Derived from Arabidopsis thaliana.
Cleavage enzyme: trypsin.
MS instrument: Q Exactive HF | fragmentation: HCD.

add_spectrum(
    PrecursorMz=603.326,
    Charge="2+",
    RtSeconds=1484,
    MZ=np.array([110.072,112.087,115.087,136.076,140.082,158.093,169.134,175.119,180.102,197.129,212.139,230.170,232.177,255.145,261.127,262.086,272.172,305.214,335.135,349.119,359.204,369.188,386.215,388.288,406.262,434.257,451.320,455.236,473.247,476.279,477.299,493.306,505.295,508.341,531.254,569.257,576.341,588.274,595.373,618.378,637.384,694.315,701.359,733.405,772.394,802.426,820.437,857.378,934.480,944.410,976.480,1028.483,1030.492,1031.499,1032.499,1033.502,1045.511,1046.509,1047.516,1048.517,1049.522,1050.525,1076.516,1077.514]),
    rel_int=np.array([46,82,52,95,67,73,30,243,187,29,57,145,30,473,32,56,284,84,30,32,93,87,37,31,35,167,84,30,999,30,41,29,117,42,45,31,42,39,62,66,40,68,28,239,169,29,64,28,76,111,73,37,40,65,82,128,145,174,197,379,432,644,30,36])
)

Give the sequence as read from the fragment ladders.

Neutral precursor mass: 1204.637 Da, from m/z 603.326 at charge 2+.

y series, C-terminal residue first, counted from water plus a proton (19.018):
y1 175.119: +156.101 = R
y2 272.172: +97.053 = P
y3 386.215: +114.043 = N
y4 473.247: +87.032 = S
y5 588.274: +115.027 = D
y6 701.359: +113.085 = L/I
y7 772.394: +71.035 = A
From: last y ion; to: whole peptide (MH+); difference: 433.25 = E with the terminal +304.21

The b series goes from the N-terminus, and its starting value is a proton (1.007):
b1 434.257: +433.250 = E with the terminal +304.21
b2 505.295: +71.038 = A
b3 618.378: +113.083 = L/I
b4 733.405: +115.027 = D
b5 820.437: +87.032 = S
b6 934.480: +114.043 = N
Gap from the last b ion to MH+ - H2O: 253.15 = perhaps P + R (order unknown)

The matched peptide reads [TMTpro]-EALDSNPR and has a calculated mass of 1204.637 Da. These steps cannot tell L from I.

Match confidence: 99%
Annotation: 175.119 y1 | 272.172 y2 | 386.215 y3 | 473.247 y4 | 588.274 y5 | 701.359 y6 | 772.394 y7 | 434.257 b1 | 505.295 b2 | 618.378 b3 | 733.405 b4 | 820.437 b5 | 934.480 b6 | 158.093 y1-NH3 | 255.145 y2-NH3 | 369.188 y3-NH3 | 455.236 y4-H2O | 802.426 b5-H2O | 406.262 a1 | 477.299 a2 | 112.087 imm(R-NH3) | 305.214 tag ion